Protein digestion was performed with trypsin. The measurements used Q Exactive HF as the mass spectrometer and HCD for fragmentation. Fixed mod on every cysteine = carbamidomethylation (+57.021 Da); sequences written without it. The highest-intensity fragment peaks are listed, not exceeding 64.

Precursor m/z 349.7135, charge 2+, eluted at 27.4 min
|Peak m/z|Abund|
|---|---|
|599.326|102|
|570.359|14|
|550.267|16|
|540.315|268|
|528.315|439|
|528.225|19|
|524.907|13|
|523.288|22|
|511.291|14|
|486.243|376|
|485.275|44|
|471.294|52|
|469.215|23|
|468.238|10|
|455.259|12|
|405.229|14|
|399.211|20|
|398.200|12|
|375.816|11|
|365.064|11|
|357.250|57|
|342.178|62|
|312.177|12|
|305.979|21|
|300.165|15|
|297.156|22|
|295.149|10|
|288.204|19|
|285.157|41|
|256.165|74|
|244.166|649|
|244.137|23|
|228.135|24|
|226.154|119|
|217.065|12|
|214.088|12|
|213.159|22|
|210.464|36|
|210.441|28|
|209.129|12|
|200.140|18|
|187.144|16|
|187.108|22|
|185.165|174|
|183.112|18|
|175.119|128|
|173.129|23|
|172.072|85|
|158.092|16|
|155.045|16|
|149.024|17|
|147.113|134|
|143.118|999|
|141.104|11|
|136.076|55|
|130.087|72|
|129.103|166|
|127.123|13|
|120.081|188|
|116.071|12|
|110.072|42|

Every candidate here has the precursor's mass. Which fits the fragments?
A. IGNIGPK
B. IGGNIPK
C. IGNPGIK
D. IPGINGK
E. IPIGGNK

B, IGGNIPK. Count the b and y ions that match: 5 for A, 8 for B, 3 for C, 1 for D and 1 for E.

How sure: 0.98
Marked peaks:
- 129.103: y1-H2O
- 130.087: y1-NH3
- 143.118: a2
- 147.113: y1
- 172.072: int GN
- 200.140: a3
- 226.154: y2-H2O
- 228.135: b3
- 244.166: y2
- 285.157: int GNI
- 342.178: b4
- 357.250: y3
- 455.259: b5
- 471.294: y4
- 511.291: y5-NH3
- 528.315: y5